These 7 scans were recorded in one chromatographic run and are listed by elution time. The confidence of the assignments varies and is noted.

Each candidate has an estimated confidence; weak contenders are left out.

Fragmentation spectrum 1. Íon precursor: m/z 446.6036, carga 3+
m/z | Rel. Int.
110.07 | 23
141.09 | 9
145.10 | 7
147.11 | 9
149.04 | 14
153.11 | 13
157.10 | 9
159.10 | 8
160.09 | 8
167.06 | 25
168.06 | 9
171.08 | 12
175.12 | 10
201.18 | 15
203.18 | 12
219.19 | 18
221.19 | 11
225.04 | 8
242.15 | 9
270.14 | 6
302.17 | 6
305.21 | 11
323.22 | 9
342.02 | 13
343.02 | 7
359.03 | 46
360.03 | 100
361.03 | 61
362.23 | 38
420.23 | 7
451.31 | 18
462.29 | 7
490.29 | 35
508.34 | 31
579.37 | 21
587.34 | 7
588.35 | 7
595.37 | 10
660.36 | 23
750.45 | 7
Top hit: [iTRAQ8plex]-GQP[Oxidation]GVAGK[iTRAQ8plex] [0.70]
Measured neutral mass: 1336.789 Da
Peak labels:
- P[Oxidation]GV internal, 270.14
- cleaved tag, 305.21
- b1, 362.23
- y1, 451.31
- a2, 462.29
- b2, 490.29
- y2, 508.34
- y3, 579.37
- b4, 660.36

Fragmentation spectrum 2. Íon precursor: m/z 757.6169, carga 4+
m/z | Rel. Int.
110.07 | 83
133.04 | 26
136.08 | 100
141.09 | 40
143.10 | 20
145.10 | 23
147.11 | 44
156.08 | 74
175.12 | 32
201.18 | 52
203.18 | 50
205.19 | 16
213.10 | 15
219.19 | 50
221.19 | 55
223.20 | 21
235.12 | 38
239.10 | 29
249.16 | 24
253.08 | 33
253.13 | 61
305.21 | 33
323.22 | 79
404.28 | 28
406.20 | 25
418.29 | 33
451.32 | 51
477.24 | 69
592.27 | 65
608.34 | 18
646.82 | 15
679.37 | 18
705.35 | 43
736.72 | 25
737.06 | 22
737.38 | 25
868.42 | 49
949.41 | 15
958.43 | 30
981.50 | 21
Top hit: [iTRAQ8plex]-TAVHGTEYEYGSC[Carbamidomethyl]SSILYLDAGSSR [0.90]
PTMs: an iTRAQ 8-plex tag on the N-terminus and carbamidomethylation on C13 | Formula: C123[13C]7H199N34[15N]O46S | Error: +5.0 ppm | Protein: Carboxypeptidase B (C7M84_014289, A0A423STW6) | Measured neutral mass: 3026.438 Da | Residues the ladder does not order: T1-E9, Y10-I16, G22-S24
Peak labels:
- imm H, 110.07
- imm C(cam), 133.04
- imm Y, 136.08
- y1, 175.12
- y4, 406.20
- y5, 477.24
- y6, 592.27
- b9^2, 646.82
- y7, 705.35
- y8, 868.42
- b15-H2O^2, 958.43
- y9, 981.50

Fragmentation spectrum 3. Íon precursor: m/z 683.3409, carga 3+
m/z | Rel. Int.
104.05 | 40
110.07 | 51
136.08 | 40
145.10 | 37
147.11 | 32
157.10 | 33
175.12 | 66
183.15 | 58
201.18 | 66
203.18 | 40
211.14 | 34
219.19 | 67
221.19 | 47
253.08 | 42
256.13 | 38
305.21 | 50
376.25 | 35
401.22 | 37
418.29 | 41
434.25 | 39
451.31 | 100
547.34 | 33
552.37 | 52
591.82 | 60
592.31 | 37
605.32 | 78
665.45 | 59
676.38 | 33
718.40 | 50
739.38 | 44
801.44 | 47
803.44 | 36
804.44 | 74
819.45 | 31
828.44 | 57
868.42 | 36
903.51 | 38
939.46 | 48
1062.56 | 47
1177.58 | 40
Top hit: [iTRAQ8plex]-ADNLTMSAAEFQTTSR picked at isotope +1 [0.99]
PTMs: an iTRAQ 8-plex tag on the N-terminus | Formula: C78[13C]7H139N24[15N]O31S | Protein: Putative vesicle-associated membrane protein 2 (C7M84_013146, A0A423SWS5) | Measured neutral mass: 2047.001 Da (M+1 peak) | Residues the ladder does not order: D2-N3, M6-A8, Q12-S15
Peak labels:
- imm M, 104.05
- y1, 175.12
- b1, 376.25
- y5, 592.31
- b3, 605.32
- b4, 718.40
- y6, 739.38
- b5-H2O, 801.44
- b5, 819.45
- y7, 868.42
- y8, 939.46

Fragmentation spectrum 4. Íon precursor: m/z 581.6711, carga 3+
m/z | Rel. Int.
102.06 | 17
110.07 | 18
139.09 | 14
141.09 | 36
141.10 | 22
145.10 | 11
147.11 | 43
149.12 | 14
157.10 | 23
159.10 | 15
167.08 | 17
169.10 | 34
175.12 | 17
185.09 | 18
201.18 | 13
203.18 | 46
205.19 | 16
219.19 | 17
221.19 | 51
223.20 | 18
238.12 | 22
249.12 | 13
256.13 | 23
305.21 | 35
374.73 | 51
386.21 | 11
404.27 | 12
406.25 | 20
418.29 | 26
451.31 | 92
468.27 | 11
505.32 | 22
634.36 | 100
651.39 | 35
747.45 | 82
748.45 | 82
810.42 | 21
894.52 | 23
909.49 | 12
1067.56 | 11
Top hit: [iTRAQ8plex]-TVELFTPAEK[iTRAQ8plex] [0.99]
PTMs: an iTRAQ 8-plex tag on the N-terminus and an iTRAQ 8-plex tag on K10 | Formula: C66[13C]14H131N17[15N]2O23 | Error: -9.2 ppm | Protein: Xaa-Pro aminopeptidase 2 (C7M84_012074, A0A423UA16) | Measured neutral mass: 1741.991 Da | Residues the ladder does not order: A8-E9
Peak labels:
- imm E, 102.06
- PA-CO internal, 141.10
- PA internal, 169.10
- FT internal, 249.12
- y4^2, 374.73
- b1, 406.25
- y1, 451.31
- b2, 505.32
- b3, 634.36
- y3, 651.39
- b4, 747.45
- y4, 748.45
- b5, 894.52

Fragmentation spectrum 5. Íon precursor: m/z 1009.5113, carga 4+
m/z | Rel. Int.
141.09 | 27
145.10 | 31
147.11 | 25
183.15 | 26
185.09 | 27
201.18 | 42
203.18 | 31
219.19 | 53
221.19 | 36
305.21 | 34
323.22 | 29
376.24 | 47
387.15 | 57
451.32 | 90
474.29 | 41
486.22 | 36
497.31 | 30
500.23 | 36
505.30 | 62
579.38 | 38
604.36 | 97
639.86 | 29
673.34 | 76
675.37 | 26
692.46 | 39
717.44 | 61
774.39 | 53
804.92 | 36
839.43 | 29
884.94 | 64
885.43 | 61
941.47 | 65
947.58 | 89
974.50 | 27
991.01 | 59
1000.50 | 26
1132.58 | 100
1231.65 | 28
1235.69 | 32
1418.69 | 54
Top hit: [iTRAQ8plex]-AIDIPAQGHAASGDC[Carbamidomethyl]IVSGWGTTSEGGSTPSALQK[iTRAQ8plex] [0.40]
Measured neutral mass: 4034.016 Da
Peak labels:
- PS internal, 185.09
- b1, 376.24
- y1, 451.32
- y6^2, 474.29
- y2, 579.38
- b3, 604.36
- b10^2, 639.86
- b11^2, 675.37
- y3, 692.46
- b4, 717.44
- b14^2, 804.92
- b15^2, 884.94
- b16^2, 941.47
- y6, 947.58
- b17^2, 991.01

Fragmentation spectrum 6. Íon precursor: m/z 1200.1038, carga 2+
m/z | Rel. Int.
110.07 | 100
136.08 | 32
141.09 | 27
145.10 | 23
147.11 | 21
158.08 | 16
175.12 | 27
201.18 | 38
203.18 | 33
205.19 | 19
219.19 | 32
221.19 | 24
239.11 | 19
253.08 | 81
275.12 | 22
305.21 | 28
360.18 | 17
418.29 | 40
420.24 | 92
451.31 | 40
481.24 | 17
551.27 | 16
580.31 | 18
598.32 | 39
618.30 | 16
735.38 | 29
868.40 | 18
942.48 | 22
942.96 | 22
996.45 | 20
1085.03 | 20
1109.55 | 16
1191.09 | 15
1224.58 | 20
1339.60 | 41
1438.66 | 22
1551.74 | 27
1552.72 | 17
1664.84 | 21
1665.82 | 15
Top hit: [iTRAQ8plex]-DMTSEQLDDVLLHHTEIV [0.99]
PTMs: an iTRAQ 8-plex tag on the N-terminus | Formula: C96[13C]7H167N26[15N]O36S | Error: -2.6 ppm | Measured neutral mass: 2398.193 Da | Residues the ladder does not order: T3-E5, H14-E16, I17-V18
Peak labels:
- imm H, 110.07
- HT internal, 239.11
- HH internal, 275.12
- b1, 420.24
- HTEI internal, 481.24
- b2, 551.27
- y5-H2O, 580.31
- y5, 598.32
- y6, 735.38
- b5, 868.40
- b6, 996.45
- b16^2, 1085.03
- b7, 1109.55
- parent-H2O^2, 1191.09
- b8, 1224.58
- b9, 1339.60
- b10, 1438.66
- b11, 1551.74
- b12, 1664.84

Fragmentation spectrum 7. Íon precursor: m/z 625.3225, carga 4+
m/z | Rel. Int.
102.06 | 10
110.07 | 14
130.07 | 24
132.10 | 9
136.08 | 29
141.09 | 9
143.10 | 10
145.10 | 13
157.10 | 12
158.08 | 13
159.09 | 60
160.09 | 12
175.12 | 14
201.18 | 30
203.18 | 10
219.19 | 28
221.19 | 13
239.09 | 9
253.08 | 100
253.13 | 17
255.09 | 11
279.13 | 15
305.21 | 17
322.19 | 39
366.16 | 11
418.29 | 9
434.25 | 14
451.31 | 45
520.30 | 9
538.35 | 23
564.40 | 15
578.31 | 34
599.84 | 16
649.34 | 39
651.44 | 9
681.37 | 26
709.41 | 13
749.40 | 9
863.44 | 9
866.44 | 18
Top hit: [iTRAQ8plex]-GSEAVDSWYSEIK[iTRAQ8plex]DFR picked at isotope +1 [0.90]
PTMs: an iTRAQ 8-plex tag on the N-terminus and an iTRAQ 8-plex tag on K13 | Formula: C98[13C]14H169N27[15N]2O35 | Measured neutral mass: 2497.261 Da (M+1 peak) | Residues the ladder does not order: G1-E3, V5-D6, S7-W8, S10-D14
Peak labels:
- imm E, 102.06
- imm Y, 136.08
- imm W, 159.09
- y1, 175.12
- y2, 322.19
- b3, 578.31
- y7^2, 599.84
- b4, 649.34
- y8^2, 681.37
- b6, 863.44
- y11-H2O^2, 866.44

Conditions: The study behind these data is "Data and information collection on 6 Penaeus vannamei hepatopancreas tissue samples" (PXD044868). The sample is from Penaeus vannamei. The sample: material: hepatopancreas; treatment: white spot syndrome virus infection; time: 12 h post infection. Protein digestion was performed with trypsin. Acquisition instrument: Q Exactive HF.